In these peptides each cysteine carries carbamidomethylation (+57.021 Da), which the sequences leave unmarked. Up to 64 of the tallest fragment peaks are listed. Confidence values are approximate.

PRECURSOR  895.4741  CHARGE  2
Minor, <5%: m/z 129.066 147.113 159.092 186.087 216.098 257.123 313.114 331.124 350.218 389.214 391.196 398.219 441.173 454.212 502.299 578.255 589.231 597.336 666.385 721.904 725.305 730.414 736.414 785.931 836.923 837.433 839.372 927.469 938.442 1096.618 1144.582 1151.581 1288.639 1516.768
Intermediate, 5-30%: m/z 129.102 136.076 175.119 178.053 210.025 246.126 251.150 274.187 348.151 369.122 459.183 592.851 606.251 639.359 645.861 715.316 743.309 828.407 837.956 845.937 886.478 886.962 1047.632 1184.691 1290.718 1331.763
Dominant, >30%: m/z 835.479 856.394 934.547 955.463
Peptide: DSQQFHLVPVHLDRV
Posterior probability: 99%
Modified residues: none
Elemental formula: C80H124N24O23
Precursor mass error: +3.6 ppm
Intensity explained: 74%
Bond coverage: 12 of 14
Species: Homo sapiens
Neutral mass: 1788.934 Da
Fragment assignments: {"y2": 274.187, "y3": 389.214, "y4": 502.299, "y5": 639.359, "y7": 835.479, "y8": 934.547, "y9": 1047.632, "y10": 1184.691, "y10²⁺": 592.851, "y11": 1331.763, "y11²⁺": 666.385, "y12²⁺": 730.414, "y14²⁺": 837.956, "b3": 331.124, "b4": 459.183, "b5": 606.251, "b6": 743.309, "b7": 856.394, "b8": 955.463, "b10": 1151.581, "b11": 1288.639, "b13": 1516.768, "b14²⁺": 836.923, "y12-NH3²⁺": 721.904, "y13-NH3²⁺": 785.931, "b3-H2O": 313.114, "b4-H2O": 441.173, "b5-NH3": 589.231, "b6-H2O": 725.305, "b7-NH3": 839.372, "b8-NH3": 938.442, "a5": 578.255, "a6": 715.316, "a8": 927.469, "precursor-NH3²⁺": 886.962, "SQ internal": 216.098, "HL internal": 251.150, "QQ internal": 257.123, "HLV internal": 350.218, "FHL internal": 398.219}

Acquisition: Sample species: Homo sapiens. The sample: material: reconstructed human epidermis. The protease here was trypsin. The measurements were made on Q Exactive HF.